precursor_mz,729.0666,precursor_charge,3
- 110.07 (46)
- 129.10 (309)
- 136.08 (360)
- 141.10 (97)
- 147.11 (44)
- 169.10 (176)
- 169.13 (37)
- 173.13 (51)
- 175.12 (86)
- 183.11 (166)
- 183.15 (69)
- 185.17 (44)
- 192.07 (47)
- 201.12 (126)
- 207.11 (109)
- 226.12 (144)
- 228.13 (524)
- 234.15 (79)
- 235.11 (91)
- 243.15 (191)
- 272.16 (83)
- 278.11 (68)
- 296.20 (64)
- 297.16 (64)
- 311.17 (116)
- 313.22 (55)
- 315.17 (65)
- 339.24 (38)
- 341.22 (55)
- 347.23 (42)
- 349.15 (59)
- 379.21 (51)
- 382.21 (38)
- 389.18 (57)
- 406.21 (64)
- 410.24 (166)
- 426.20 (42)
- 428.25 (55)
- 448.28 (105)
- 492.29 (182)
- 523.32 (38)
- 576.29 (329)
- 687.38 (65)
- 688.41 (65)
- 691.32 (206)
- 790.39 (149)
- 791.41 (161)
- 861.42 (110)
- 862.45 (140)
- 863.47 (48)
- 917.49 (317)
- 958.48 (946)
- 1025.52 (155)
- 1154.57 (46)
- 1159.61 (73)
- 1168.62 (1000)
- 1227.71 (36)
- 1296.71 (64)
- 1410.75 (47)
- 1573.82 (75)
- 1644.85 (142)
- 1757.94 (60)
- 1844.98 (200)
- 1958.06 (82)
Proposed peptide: GAVLSIAYNKPIPAVDGNVMR
Confidence: very high, 99%
PTMs: none; Formula: C97H161N27O28S; Cleavages seen: 14 of 20; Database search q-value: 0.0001; Protein: Adenine DNA glycosylase (mutY, O31584); Protein's organism: Bacillus subtilis; Observed mass: 2184.178 Da
Peak assignments: y1 175.12, y5 576.29, y6 691.32, y7 790.39, y8 861.42, y9 958.48, y11 1168.62, y12 1296.71, y13 1410.75, y14 1573.82, y15 1644.85, y16 1757.94, y17 1844.98, y18 1958.06, b3 228.13, b4 341.22, b5 428.25, b12 1227.71, b5-H2O 410.24, b6-H2O 523.32, a4 313.22, internal PA-CO 141.10, internal PA 169.10, internal LS-CO 173.13, internal LS-H2O 183.11, internal LS 201.12, internal AY-CO 207.11, internal AY 235.11, internal NK 243.15, internal SIA 272.16, internal YN 278.11, internal KPI 339.24, internal AYN 349.15, internal YNK 406.21, imm. Y 136.08

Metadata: Organism(s): Bacillus subtilis subsp. subtilis str. 168. The sample: strain: 168. The peptides come from proteins digested with trypsin. The data come from Q Exactive.